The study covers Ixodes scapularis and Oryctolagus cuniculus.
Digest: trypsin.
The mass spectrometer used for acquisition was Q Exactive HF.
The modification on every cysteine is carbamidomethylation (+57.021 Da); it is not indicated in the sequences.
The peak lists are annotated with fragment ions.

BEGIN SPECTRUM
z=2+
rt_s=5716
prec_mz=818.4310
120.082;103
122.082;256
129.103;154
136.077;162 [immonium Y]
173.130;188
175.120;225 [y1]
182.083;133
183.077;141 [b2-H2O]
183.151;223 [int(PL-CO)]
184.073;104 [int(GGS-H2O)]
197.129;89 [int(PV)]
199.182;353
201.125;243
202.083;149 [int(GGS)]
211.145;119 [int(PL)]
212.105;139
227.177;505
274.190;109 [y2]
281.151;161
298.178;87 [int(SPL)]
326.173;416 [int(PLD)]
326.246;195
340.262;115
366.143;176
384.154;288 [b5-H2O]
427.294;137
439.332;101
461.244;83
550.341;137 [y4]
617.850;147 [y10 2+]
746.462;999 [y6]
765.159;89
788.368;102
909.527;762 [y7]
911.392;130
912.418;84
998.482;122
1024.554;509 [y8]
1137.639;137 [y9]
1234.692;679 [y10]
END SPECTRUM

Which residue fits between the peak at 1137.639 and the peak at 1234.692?
The gap is 97.053, which matches proline (P), residue mass 97.053.

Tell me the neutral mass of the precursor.
From (m/z − 1.00728) × 2 we get 1634.847 Da.

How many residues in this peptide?
15 amino acid residues.

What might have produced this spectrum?
EAGGSPLDYPVYIVR (prob. 99%)

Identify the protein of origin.
Acid methyltransferase, putative (IscW_ISCW000145, B7P2U5, Ixodes scapularis), residues 214 to 228 (shared; other genes: 2).

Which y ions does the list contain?
y1, y2, y4, y6, y7, y8, y9 and y10.

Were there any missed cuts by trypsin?
No.

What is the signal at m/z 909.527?
m/z 909.527 is due to y7, that is, the last 7 residues (YPVYIVR), charge 1+.